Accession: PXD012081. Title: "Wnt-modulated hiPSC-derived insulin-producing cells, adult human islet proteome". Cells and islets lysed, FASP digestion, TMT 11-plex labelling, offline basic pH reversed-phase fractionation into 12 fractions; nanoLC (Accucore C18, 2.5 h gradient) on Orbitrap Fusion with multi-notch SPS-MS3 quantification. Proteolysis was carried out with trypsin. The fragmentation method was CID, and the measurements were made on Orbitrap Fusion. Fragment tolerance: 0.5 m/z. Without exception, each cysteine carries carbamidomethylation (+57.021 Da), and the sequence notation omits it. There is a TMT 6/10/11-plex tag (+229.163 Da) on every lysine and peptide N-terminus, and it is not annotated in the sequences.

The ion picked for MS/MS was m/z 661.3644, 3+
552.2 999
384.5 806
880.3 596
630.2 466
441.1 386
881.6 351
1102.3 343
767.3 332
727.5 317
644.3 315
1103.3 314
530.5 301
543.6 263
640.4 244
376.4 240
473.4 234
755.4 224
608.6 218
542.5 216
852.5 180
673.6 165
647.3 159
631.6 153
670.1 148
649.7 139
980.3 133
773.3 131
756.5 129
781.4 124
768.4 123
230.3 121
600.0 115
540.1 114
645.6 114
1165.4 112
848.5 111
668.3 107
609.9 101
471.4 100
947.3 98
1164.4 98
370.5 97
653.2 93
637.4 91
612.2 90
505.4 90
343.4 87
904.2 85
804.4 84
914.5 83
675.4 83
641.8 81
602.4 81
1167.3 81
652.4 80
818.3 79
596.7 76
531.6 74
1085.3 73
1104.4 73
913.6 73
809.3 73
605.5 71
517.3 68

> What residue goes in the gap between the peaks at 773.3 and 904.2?
Delta = 130.9; match: methionine (M) (residue mass 131.0).

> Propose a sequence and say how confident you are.
GETIHIPTMENGPK
Certainty: 99%
Close rivals: -

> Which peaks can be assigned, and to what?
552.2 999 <y8++>
384.5 806 <b5++>
880.3 596 <b6>
630.2 466 <b4>
441.1 386 <b6++>
881.6 351 <unknown>
1102.3 343 <y8>
767.3 332 <b5>
727.5 317 <unknown>
644.3 315 <y4>
1103.3 314 <unknown>
530.5 301 <y3 or b8-H2O++>
543.6 263 <unknown>
640.4 244 <unknown>
376.4 240 <y1>
473.4 234 <y2>
755.4 224 <b12++>
608.6 218 <y9++>
542.5 216 <unknown>
852.5 180 <unknown>
673.6 165 <unknown>
647.3 159 <unknown>
631.6 153 <unknown>
670.1 148 <b10++>
649.7 139 <unknown>
980.3 133 <unknown>
773.3 131 <y5>
756.5 129 <unknown>
781.4 124 <unknown>
768.4 123 <b5 isotope>
230.3 121 <unknown>
600.0 115 <unknown>
540.1 114 <b8++>
645.6 114 <unknown>
1165.4 112 <unknown>
848.5 111 <y13++>
668.3 107 <unknown>
609.9 101 <unknown>
471.4 100 <unknown>
947.3 98 <unknown>
1164.4 98 <unknown>
370.5 97 <unknown>
653.2 93 <unknown>
637.4 91 <unknown>
612.2 90 <b4-H2O>
505.4 90 <unknown>
343.4 87 <unknown>
904.2 85 <y6>
804.4 84 <unknown>
914.5 83 <unknown>
675.4 83 <unknown>
641.8 81 <unknown>
602.4 81 <unknown>
1167.3 81 <unknown>
652.4 80 <unknown>
818.3 79 <unknown>
596.7 76 <unknown>
531.6 74 <unknown>
1085.3 73 <unknown>
1104.4 73 <unknown>
913.6 73 <unknown>
809.3 73 <unknown>
605.5 71 <b9++>
517.3 68 <unknown>

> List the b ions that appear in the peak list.
b4, b5, b6, b8, b9, b10 and b12.

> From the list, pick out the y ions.
y1, y2, y4, y5, y6, y8, y9 and y13.

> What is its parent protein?
Branched-chain-amino-acid aminotransferase, cytosolic (BCAT1, P54687), residues 347 to 360.